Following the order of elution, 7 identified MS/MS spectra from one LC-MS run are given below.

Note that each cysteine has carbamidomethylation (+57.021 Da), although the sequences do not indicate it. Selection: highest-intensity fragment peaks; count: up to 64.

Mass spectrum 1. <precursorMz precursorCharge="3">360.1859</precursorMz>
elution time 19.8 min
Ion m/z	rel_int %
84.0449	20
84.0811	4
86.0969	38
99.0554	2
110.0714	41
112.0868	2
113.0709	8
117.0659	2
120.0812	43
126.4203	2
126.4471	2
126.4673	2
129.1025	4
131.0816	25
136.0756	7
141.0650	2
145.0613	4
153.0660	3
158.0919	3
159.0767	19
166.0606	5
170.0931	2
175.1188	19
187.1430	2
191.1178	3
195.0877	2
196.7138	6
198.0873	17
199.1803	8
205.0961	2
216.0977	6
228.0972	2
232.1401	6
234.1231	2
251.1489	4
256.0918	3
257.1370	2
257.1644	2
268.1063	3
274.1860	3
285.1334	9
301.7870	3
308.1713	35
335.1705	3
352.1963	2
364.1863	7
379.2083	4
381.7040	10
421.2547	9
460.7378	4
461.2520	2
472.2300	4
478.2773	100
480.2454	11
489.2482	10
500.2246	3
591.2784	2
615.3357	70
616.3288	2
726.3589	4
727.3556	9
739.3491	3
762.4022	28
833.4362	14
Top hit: TGSAFHGFVR - 0.99
Assigned peaks: 110.0714 imm H, 112.0868 imm R-NH3, 117.0659 int GS-CO, 120.0812 imm F, 131.0816 a(2), 141.0650 b(2)-H2O, 145.0613 int GS, 158.0919 y(1)-NH3, 159.0767 b(2), 175.1188 y(1), 195.0877 int HG, 198.0873 int GSA-H2O, 205.0961 int GF, 216.0977 int GSA, 228.0972 b(3)-H2O, 257.1370 int FH-CO, 257.1644 y(2)-NH3, 274.1860 y(2), 285.1334 int FH, 308.1713 y(5) 2+, 381.7040 y(6) 2+, 421.2547 y(3), 460.7378 y(8) 2+, 461.2520 y(4)-NH3, 478.2773 y(4), 480.2454 y(9)-H2O 2+, 489.2482 y(9) 2+, 615.3357 y(5), 762.4022 y(6), 833.4362 y(7)

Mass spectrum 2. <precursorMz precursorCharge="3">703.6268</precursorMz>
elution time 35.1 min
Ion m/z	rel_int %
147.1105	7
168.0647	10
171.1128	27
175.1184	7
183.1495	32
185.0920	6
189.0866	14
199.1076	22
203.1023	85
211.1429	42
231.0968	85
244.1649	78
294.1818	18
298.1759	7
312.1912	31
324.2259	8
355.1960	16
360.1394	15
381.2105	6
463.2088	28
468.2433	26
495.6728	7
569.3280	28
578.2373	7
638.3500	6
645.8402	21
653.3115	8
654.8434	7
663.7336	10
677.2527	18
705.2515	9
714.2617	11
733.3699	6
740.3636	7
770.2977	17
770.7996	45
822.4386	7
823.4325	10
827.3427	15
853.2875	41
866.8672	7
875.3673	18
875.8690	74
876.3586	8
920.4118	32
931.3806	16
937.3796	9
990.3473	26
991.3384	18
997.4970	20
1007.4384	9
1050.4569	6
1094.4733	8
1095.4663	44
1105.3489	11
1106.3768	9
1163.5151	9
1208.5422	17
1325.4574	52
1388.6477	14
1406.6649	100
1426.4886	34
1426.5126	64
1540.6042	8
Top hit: TEEPLLTGYDHCDDCQR - 0.99
Assigned peaks: 175.1184 y(1), 203.1023 a(2), 231.0968 b(2), 324.2259 int PLL, 360.1394 b(3), 463.2088 y(3), 495.6728 y(7) 2+, 578.2373 y(4), 770.2977 y(12) 2+, 853.2875 y(6), 875.3673 y(14) 2+, 931.3806 y(15)-NH3 2+, 990.3473 y(7), 1325.4574 y(10), 1426.5126 y(11)

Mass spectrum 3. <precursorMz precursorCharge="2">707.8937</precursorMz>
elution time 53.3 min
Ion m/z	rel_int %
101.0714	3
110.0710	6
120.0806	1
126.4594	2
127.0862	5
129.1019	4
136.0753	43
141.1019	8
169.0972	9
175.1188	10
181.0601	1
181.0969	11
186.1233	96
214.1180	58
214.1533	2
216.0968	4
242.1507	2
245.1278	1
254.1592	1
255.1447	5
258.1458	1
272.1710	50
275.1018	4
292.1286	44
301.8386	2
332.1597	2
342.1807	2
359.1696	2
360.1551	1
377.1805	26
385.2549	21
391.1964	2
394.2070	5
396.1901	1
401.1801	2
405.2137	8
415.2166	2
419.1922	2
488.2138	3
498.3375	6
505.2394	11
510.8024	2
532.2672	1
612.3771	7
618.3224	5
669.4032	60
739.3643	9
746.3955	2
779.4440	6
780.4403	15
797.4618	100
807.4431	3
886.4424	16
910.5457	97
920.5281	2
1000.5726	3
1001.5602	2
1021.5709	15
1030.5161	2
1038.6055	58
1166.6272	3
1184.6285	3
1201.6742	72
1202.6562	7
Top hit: NVYQIQGNILPR - 0.99
Assigned peaks: 101.0714 imm Q, 136.0753 imm Y, 175.1188 y(1), 186.1233 a(2), 214.1180 b(2), 214.1533 int QI-CO, 242.1507 int QI, 254.1592 y(2)-H2O, 255.1447 y(2)-NH3, 272.1710 y(2), 292.1286 int YQ, 359.1696 b(3)-H2O, 360.1551 b(3)-NH3, 377.1805 b(3), 385.2549 y(3), 391.1964 int VYQ, 405.2137 int YQI, 488.2138 b(4)-NH3, 498.3375 y(4), 505.2394 b(4), 612.3771 y(5), 618.3224 b(5), 669.4032 y(6), 780.4403 y(7)-NH3, 797.4618 y(7), 910.5457 y(8), 1021.5709 y(9)-NH3, 1038.6055 y(9), 1201.6742 y(10)

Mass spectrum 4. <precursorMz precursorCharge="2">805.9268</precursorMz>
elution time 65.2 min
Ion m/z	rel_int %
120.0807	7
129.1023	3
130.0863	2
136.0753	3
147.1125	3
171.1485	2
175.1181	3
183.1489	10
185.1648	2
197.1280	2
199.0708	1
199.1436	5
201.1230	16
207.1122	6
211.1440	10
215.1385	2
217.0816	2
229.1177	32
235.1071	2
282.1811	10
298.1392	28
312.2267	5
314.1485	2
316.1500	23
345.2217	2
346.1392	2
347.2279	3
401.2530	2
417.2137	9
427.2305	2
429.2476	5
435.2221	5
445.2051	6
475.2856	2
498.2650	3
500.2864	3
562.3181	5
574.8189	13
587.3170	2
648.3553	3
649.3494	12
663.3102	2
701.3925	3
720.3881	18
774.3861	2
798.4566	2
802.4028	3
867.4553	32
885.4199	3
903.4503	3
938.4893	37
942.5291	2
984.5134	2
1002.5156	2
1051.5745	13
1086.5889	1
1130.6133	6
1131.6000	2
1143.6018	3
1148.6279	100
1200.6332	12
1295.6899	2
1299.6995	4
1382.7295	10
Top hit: VESFPLAFASSQTVK - 0.99
Assigned peaks: 120.0807 imm F, 129.1023 y(1)-H2O, 130.0863 y(1)-NH3, 147.1125 y(1), 183.1489 int PL-CO, 199.0708 int ES-H2O, 201.1230 a(2), 207.1122 int SF-CO, 211.1440 int PL, 217.0816 int ES, 229.1177 b(2), 235.1071 int SF, 282.1811 int PLA, 298.1392 b(3)-H2O, 316.1500 b(3), 347.2279 y(3), 429.2476 int FPLA, 445.2051 b(4)-H2O, 475.2856 y(4), 500.2864 int PLAFA, 562.3181 y(5), 574.8189 y(11) 2+, 587.3170 int PLAFAS, 648.3553 y(12) 2+, 649.3494 y(6), 720.3881 y(7), 867.4553 y(8), 938.4893 y(9), 1051.5745 y(10), 1130.6133 y(11)-H2O, 1131.6000 y(11)-NH3, 1148.6279 y(11), 1295.6899 y(12), 1382.7295 y(13)

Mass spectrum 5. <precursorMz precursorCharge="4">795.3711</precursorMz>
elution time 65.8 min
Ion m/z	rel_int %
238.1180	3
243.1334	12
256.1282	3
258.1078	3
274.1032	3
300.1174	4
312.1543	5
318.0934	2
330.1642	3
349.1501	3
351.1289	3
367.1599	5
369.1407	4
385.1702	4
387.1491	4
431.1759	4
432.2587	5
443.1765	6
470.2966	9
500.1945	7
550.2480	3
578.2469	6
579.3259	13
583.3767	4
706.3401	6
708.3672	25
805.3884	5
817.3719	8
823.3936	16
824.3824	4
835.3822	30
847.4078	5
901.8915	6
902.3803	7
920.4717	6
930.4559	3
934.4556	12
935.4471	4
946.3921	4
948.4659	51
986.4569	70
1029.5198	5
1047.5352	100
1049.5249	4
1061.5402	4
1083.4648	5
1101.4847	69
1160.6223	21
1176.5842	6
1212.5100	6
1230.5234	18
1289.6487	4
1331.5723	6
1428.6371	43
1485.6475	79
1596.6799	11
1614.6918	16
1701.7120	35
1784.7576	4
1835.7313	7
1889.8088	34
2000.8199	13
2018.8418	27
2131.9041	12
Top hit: LSDDFKEIVIESTSEGPTEN(+0.98)YDEFREK - 0.99
Assigned peaks: 238.1180 int GPT-H2O, 243.1334 int EI, 256.1282 int GPT, 274.1032 int SEG, 312.1543 int IES-H2O, 318.0934 int SDD, 330.1642 int IES, 385.1702 int EGPT, 431.1759 b(4), 432.2587 y(3), 443.1765 int PTEN(+0.98), 470.2966 int KEIV, 550.2480 a(5), 578.2469 b(5), 579.3259 y(4), 706.3401 b(6), 708.3672 y(5), 805.3884 y(6)-H2O, 817.3719 b(7)-H2O, 823.3936 y(6), 835.3822 b(7), 847.4078 b(15) 2+, 901.8915 y(15) 2+, 920.4717 a(8), 930.4559 b(8)-H2O, 948.4659 b(8), 986.4569 y(7), 1029.5198 b(9)-H2O, 1047.5352 b(9), 1083.4648 y(8)-H2O, 1101.4847 y(8), 1160.6223 b(10), 1212.5100 y(9)-H2O, 1230.5234 y(9), 1289.6487 b(11), 1331.5723 y(10), 1428.6371 y(11), 1485.6475 y(12), 1596.6799 y(13)-H2O, 1614.6918 y(13), 1701.7120 y(14), 1784.7576 y(15)-H2O, 1889.8088 y(16), 2000.8199 y(17)-H2O, 2018.8418 y(17), 2131.9041 y(18)

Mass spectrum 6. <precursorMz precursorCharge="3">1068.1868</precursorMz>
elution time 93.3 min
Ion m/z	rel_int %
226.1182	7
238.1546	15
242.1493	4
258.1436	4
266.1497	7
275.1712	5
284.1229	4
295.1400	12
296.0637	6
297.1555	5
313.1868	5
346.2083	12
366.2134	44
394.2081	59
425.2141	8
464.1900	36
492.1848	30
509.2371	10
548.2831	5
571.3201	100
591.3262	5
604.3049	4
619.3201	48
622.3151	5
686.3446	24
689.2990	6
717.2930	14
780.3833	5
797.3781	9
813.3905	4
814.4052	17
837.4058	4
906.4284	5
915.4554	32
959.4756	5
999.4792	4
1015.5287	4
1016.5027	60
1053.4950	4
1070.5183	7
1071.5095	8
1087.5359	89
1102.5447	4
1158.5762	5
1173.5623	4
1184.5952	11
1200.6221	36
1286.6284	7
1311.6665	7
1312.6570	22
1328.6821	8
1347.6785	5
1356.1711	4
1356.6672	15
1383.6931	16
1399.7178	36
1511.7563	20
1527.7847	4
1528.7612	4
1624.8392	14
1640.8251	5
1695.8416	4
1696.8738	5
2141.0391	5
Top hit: GAS(+79.97)PVPGAPADLSAGSFLQAQLATTQDPQAQK - 0.90
Assigned peaks: 226.1182 int PQ, 242.1493 int LQ, 258.1436 y(2)-NH3, 275.1712 y(2), 284.1229 int PAD, 295.1400 b(4)-H3PO4, 296.0637 b(3), 297.1555 int PQA, 313.1868 int LQA, 346.2083 y(3), 394.2081 b(5)-H3PO4, 425.2141 int PQAQ, 464.1900 a(5), 492.1848 b(5), 509.2371 int PGAPAD, 548.2831 b(7)-H3PO4, 571.3201 y(5), 619.3201 b(8)-H3PO4, 686.3446 y(6), 689.2990 a(8), 717.2930 b(8), 797.3781 y(7)-NH3, 814.4052 y(7), 915.4554 y(8), 999.4792 y(9)-NH3, 1015.5287 b(12)-H3PO4, 1016.5027 y(9), 1070.5183 y(10)-NH3, 1087.5359 y(10), 1102.5447 b(13)-H3PO4, 1200.6221 y(11), 1328.6821 y(12), 1347.6785 y(27)-NH3 2+, 1399.7178 y(13), 1527.7847 y(14)

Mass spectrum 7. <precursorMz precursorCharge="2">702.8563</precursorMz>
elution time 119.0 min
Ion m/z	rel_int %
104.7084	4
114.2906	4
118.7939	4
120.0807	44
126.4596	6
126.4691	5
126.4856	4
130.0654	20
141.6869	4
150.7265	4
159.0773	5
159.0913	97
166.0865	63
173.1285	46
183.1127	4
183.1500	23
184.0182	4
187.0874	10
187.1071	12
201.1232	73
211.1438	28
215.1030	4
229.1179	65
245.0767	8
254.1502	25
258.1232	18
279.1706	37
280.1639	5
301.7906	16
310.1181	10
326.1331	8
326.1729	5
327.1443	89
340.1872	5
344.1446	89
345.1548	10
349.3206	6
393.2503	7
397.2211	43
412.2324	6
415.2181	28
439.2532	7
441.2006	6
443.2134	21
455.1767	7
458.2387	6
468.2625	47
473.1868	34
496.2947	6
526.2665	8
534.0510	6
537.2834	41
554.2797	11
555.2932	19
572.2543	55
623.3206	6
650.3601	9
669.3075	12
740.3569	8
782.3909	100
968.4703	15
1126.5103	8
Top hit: VEDVEPIWASLF - 0.99
Assigned peaks: 120.0807 imm F, 159.0773 int AS, 159.0913 imm W, 166.0865 y(1), 183.1500 int PI-CO, 187.1071 int DV-CO, 201.1232 a(2), 211.1438 int PI, 215.1030 int DV, 229.1179 b(2), 245.0767 int ED, 258.1232 int WA, 279.1706 y(2), 326.1331 b(3)-H2O, 326.1729 int VEP, 327.1443 int WAS-H2O, 340.1872 int EPI, 344.1446 b(3), 345.1548 int WAS, 397.2211 int PIW, 415.2181 a(4), 439.2532 int VEPI, 441.2006 int DVEP, 443.2134 b(4), 458.2387 int IWAS, 468.2625 int PIWA, 473.1868 int EDVE, 526.2665 int EPIW, 555.2932 int PIWAS, 572.2543 b(5), 623.3206 y(5), 669.3075 b(6), 782.3909 b(7), 968.4703 b(8)

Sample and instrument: Derived from Sordaria macrospora. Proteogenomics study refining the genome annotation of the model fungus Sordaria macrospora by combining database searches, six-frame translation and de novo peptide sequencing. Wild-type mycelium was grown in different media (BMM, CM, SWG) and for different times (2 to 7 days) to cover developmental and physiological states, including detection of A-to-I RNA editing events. Recorded for this sample: strain: R19027 (wild type); genotype: wild type; genome: PRJNA391581; material: mycelium; time: 7 days; medium: BMM liquid medium; method: trypsin digestion, pH 8. Proteins were subjected to digestion with trypsin.